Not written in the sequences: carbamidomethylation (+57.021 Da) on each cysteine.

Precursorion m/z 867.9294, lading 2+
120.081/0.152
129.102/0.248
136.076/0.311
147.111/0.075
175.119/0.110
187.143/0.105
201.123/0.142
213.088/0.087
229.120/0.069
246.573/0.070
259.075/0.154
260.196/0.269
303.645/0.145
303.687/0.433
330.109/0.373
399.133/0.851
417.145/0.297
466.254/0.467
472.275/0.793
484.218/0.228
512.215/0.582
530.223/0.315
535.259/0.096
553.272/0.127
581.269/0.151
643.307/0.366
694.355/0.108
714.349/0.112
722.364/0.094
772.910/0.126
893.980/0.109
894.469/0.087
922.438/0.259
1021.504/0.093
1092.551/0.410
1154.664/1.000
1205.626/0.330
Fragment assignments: {"y1-H2O": 129.102, "Imm-Y": 136.076, "y1": 147.111, "internal SI": 201.123, "b2": 259.075, "y2": 260.196, "b3": 330.109, "b4-H2O": 399.133, "b4": 417.145, "y4": 472.275, "b5-H2O": 512.215, "b5": 530.223, "b6": 643.307, "b7": 714.349, "y6": 722.364, "y8": 922.438, "y9": 1021.504, "y10": 1092.551, "y11": 1205.626}
Proposed peptide: [Gln->pyro-Glu]-QM[Oxidation]ASILAVAESYPDLK
Confidence: fairly high
Close rivals: none close
Mods: cyclisation to pyroglutamate on the N-terminus and oxidation on M2
Formula: C77H123N17O26S
Precursor mass error: -6.0 ppm
Share of listed intensity explained: 62%
Cleavages seen: 11 of 15
From protein: LemA family protein (lemA, Q93D94)
Neutral mass: 1733.844 Da
Order not fixed by the main ion series: Q1-M2, A9-E10, S11-Y12, P13-D14

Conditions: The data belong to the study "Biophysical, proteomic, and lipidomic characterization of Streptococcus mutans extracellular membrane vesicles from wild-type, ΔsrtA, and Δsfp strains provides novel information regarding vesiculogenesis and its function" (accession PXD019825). Source species: Streptococcus mutans serotype C. Experimental condition: material: cytoplasmic membrane; medium: Terleckyj defined medium; genotype: wild type. Enzyme: trypsin. The mass spectrometer used for acquisition was Q Exactive HF.